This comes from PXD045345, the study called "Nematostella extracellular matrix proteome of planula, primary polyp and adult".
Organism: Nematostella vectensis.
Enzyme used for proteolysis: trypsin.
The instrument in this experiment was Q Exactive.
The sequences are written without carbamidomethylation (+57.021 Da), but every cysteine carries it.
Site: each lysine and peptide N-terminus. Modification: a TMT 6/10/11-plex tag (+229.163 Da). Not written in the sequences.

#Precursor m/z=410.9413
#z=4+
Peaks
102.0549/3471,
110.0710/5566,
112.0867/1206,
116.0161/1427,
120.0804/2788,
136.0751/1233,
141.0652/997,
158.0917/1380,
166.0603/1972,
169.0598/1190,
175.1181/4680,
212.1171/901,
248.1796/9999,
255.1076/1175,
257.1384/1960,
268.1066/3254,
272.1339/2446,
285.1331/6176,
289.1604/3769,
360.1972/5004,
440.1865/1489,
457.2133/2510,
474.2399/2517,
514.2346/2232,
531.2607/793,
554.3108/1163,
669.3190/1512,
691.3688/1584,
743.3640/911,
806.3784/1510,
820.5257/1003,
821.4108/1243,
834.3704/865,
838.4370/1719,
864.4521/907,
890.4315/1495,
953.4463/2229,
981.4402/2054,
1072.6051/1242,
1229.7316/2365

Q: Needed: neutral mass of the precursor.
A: First m/z − 1.00728, then × 4: 1639.736 Da.

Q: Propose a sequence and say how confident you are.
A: FHYSGCEGNANR (99%)

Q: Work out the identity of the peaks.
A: y1 175.12; y2 289.16; y3 360.20; y4 474.24; y5 531.26; b5 821.41; b6 981.44; y1-NH3 158.09; y2-NH3 272.13; y4-NH3 457.21; y5-NH3 514.23; a6 953.45; imm. E 102.05; imm. H 110.07; imm. R-NH3 112.09; imm. F 120.08; imm. Y 136.08

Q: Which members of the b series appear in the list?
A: b5 and b6.

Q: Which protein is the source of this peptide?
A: WAP domain-containing protein (NEMVEDRAFT_v1g9363, A7TD37), residues 18 to 29; number of other genes with the same peptide: 1.

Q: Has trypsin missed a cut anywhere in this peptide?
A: It has none.

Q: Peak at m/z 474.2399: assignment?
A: The identity of the m/z 474.2399 peak is y4: the last 4 residues (NANR), charge 1+.